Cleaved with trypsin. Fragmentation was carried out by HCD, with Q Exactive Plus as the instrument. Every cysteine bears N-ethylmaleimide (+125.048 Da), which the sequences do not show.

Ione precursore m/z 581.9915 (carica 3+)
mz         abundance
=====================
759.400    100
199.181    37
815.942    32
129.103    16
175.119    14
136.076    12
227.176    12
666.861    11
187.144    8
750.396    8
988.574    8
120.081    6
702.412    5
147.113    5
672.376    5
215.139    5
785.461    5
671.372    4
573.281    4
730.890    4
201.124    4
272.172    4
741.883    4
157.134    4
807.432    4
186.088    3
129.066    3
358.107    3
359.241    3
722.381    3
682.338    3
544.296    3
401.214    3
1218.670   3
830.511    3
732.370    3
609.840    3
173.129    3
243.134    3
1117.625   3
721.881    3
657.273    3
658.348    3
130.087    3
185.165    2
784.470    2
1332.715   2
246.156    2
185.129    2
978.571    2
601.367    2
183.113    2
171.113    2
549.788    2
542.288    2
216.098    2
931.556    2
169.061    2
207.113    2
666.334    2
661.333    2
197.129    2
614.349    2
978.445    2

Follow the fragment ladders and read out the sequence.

For the precursor at m/z 581.9915 in charge state 3+, the neutral mass is 1742.953 Da.

Series: y; read from: C-terminus; start: water plus a proton (19.018):
y1 175.119: +156.101 = R
y2 246.156: +71.037 = A
y3 359.241: +113.085 = L/I
y5 601.367: +242.126 = tentatively E + L/I, or K + N, order unknown
y6 702.412: +101.045 = T
y7 830.511: +128.099 = K
y8 931.556: +101.045 = T
y9 988.574: +57.018 = G
y10 1117.625: +129.051 = E
y11 1218.670: +101.045 = T
y12 1332.715: +114.045 = N
Last y ion to MH+: 411.24 = an unassigned stretch

These steps get as far as (411.24 Da)NTEGTKT(242.126 Da)LAR, leaving the gaps open. L stands for leucine or isoleucine, which have the same mass.

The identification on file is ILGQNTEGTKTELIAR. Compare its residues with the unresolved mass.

ILGQ accounts for the 411.24 gap (calc. 411.248).
EL accounts for the 242.126 gap (calc. 242.127).
The whole peptide comes to 1742.953 Da, against 1742.953 measured.

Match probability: 99%
Marked peaks:
759.400 y14++
199.181 a2
815.942 y15++
175.119 y1
227.176 b2
666.861 y12++
750.396 y14-H2O++
988.574 y9
702.412 y6
215.139 EL-CO internal
730.890 y13++
157.134 IA-CO internal
807.432 y15-NH3++
186.088 GQ internal
359.241 y3
722.381 y13-NH3++
544.296 y15+++
1218.670 y11
830.511 y7
609.840 y11++
243.134 EL internal
1117.625 y10
721.881 y13-H2O++
658.348 y12-NH3++
1332.715 y12
246.156 y2
185.129 IA internal
601.367 y5
171.113 LG internal
216.098 NT internal
931.556 y8